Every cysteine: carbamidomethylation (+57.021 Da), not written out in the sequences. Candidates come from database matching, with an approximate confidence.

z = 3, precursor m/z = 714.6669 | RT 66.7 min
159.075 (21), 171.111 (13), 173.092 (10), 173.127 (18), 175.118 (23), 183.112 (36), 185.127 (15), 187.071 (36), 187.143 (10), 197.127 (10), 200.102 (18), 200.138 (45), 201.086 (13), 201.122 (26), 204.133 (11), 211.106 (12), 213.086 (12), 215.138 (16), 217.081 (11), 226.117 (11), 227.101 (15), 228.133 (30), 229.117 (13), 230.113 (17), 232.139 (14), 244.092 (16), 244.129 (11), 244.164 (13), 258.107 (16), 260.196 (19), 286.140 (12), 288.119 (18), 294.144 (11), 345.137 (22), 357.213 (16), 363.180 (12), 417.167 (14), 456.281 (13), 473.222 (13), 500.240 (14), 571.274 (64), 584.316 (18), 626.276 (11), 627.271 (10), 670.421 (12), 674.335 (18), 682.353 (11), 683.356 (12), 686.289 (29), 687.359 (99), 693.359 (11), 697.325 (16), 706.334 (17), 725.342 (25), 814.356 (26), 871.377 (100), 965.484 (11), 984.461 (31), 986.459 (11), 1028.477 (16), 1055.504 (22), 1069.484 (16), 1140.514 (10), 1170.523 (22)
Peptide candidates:
- QVTGEEVTQDALGGADAHMGR (confidence 0.99)
Modified residues: none; Formula: C86H140N28O34S; Calculated monoisotopic mass: 2140.9807 Da; Share of listed intensity explained: 43%
Peak annotations: 871.377 y9; 571.274 y5; 200.138 a2; 984.461 y10; 228.133 b2; 814.356 y8; 725.342 b7-H2O; 175.118 y1; 345.137 int. TQD; 1055.504 y11; 1170.523 y12; 288.119 int. TGE; 244.092 int. GAD; 258.107 int. ADA; 1069.484 b10-H2O; 500.240 y4; 232.139 y2; 211.106 b2-NH3; 363.180 y3; 286.140 y5²⁺; 626.276 b6-H2O; 1140.514 b11-H2O

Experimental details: Calculus (<10 mg) decalcified with EDTA (Tryps-IN protocol); EDTA supernatant and washed pellet fractions digested with trypsin and Lys-C, C18 StageTip cleanup; LC-MS/MS on Orbitrap Q Exactive Plus. Recorded for this sample: organism: Homo sapiens; material: dental calculus (archaeological). enzyme=trypsin. Setup: Q Exactive Plus, HCD.